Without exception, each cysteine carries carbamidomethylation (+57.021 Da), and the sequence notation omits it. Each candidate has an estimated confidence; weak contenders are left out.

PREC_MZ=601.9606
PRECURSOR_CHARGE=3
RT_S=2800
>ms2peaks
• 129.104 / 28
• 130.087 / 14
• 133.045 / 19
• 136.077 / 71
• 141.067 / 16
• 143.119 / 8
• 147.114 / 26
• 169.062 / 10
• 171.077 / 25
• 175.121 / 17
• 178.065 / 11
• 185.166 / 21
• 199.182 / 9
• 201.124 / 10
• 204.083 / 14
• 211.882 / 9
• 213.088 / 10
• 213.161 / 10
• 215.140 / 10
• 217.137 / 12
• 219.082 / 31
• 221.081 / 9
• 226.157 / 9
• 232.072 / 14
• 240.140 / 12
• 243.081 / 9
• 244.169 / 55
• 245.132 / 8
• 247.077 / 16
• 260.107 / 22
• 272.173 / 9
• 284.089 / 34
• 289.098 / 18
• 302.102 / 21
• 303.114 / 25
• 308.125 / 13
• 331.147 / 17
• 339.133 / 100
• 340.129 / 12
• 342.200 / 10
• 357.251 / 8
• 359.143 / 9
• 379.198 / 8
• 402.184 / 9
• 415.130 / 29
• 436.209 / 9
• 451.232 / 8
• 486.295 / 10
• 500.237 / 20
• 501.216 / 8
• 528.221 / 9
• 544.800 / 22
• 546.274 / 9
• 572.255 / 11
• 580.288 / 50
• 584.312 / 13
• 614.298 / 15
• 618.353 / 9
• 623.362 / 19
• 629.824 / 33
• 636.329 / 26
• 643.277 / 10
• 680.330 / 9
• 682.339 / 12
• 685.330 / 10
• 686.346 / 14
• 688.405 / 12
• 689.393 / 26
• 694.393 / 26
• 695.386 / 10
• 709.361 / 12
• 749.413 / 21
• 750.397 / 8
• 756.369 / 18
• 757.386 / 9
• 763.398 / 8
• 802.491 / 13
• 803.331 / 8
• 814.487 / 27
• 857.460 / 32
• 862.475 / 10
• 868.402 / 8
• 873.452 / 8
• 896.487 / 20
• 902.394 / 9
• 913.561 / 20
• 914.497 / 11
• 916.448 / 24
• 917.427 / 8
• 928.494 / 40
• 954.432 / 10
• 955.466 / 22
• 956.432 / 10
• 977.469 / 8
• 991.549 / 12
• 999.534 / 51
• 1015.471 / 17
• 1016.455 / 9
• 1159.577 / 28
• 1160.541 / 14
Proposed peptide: EGDMIVCAAYAHELPK
Estimated confidence: 0.99
Formula: C78H122N20O25S2 | Calculated monoisotopic mass: 1802.8331 Da | Backbone bonds with an ion: 12 of 15 | Specificity: one end was not made by the enzyme
Peak identities:
  129.104 y1-H2O
  130.087 y1-NH3
  133.045 imm C(cam)
  136.077 imm Y
  147.114 y1
  169.062 b2-H2O
  226.157 y2-H2O
  244.169 y2
  284.089 b3-H2O
  302.102 b3
  303.114 internal-CAA
  331.147 internal-VCA
  357.251 y3
  402.184 internal-VCAA
  415.130 b4-H2O
  451.232 internal-AHEL
  486.295 y4
  501.216 internal-YAHE
  528.221 b5-H2O
  580.288 y10^2
  623.362 y5
  629.824 y11^2
  694.393 y6
  857.460 y7
  928.494 y8
  999.534 y9
  1159.577 y10

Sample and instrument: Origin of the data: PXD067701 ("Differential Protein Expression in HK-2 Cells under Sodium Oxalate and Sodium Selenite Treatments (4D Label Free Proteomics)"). The sample material stems from Homo sapiens. The sample: strain: HK-2; material: cells. The proteins were cleaved with trypsin. The spectra come from Q Exactive, and fragmentation was by HCD.